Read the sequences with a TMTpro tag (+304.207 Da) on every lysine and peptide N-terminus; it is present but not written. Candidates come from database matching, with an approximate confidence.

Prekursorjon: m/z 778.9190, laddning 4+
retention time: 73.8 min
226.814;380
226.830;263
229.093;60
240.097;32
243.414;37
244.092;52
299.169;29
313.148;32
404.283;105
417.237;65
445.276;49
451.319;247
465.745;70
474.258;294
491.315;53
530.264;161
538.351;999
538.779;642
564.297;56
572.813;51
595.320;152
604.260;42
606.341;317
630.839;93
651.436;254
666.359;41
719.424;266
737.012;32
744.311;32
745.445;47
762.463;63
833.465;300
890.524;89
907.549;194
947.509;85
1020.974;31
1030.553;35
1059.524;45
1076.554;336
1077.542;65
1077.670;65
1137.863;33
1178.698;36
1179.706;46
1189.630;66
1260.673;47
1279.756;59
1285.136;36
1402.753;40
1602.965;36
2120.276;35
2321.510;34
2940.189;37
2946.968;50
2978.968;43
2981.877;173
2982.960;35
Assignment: VSDLNNEIAAASSEQTTGIQQISK (99%)
Calculated monoisotopic mass: 3111.6545 Da
Precursor mass error: -2.4 ppm
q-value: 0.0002
Order not shown by the fragments: S12-Q15, G18-I19
Interpreted peaks:
226.814;380 n/a
226.830;263 n/a
229.093;60 int(NN)
240.097;32 n/a
243.414;37 n/a
244.092;52 int(NE)
299.169;29 int(GIQ)
313.148;32 n/a
404.283;105 b1
417.237;65 n/a
445.276;49 y5-H2O²⁺
451.319;247 y1
465.745;70 n/a
474.258;294 n/a
491.315;53 b2
530.264;161 n/a
538.351;999 y2
538.779;642 n/a
564.297;56 n/a
572.813;51 n/a
595.320;152 n/a
604.260;42 n/a
606.341;317 b3
630.839;93 n/a
651.436;254 y3
666.359;41 n/a
719.424;266 b4
737.012;32 n/a
744.311;32 n/a
745.445;47 n/a
762.463;63 y4-NH3
833.465;300 b5
890.524;89 y5-NH3
907.549;194 y5
947.509;85 b6
1020.974;31 n/a
1030.553;35 n/a
1059.524;45 b7-NH3
1076.554;336 b7
1077.542;65 n/a
1077.670;65 y7
1137.863;33 n/a
1178.698;36 y8
1179.706;46 y8 iso1
1189.630;66 b8
1260.673;47 b9
1279.756;59 y9
1285.136;36 n/a
1402.753;40 b11
1602.965;36 n/a
2120.276;35 n/a
2321.510;34 n/a
2940.189;37 n/a
2946.968;50 n/a
2978.968;43 n/a
2981.877;173 n/a
2982.960;35 n/a

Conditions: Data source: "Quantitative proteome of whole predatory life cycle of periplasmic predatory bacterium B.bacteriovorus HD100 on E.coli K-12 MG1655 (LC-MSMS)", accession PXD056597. organism=Bdellovibrio bacteriovorus HD100. Sample details: strain: HD100 and K-12 MG1655; material: cell pellet; genotype: wild type; medium: Ca/HEPES buffer. For digestion, trypsin was used. Analysis was carried out on Orbitrap Fusion Lumos.